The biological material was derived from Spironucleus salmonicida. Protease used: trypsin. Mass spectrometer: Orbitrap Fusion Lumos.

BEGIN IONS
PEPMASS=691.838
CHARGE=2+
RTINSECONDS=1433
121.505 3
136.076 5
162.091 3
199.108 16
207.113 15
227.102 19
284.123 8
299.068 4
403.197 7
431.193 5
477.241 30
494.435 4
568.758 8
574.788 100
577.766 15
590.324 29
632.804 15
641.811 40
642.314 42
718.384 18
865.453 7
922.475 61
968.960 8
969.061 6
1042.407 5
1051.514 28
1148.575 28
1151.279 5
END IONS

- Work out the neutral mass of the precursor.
  It is 1381.661 Da, since (m/z − 1.00728) × 2 gives that value.

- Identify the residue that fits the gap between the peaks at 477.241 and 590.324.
  That is a gap of 113.083, so it matches leucine or isoleucine (L/I) (residue mass 113.084).

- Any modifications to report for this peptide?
  No, none to report.

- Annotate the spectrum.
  {"y5": 477.241, "y6": 590.324, "y7": 718.384, "y8": 865.453, "y9": 922.475, "y10": 1051.514, "y11": 1148.575, "y11^2": 574.788, "a2": 207.113, "int PE-CO": 199.108, "int PE": 227.102, "int PEG": 284.123, "int PEGF": 431.193, "imm(Y)": 136.076}

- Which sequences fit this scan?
  YAPEGFQLSGASR, very strong, 99%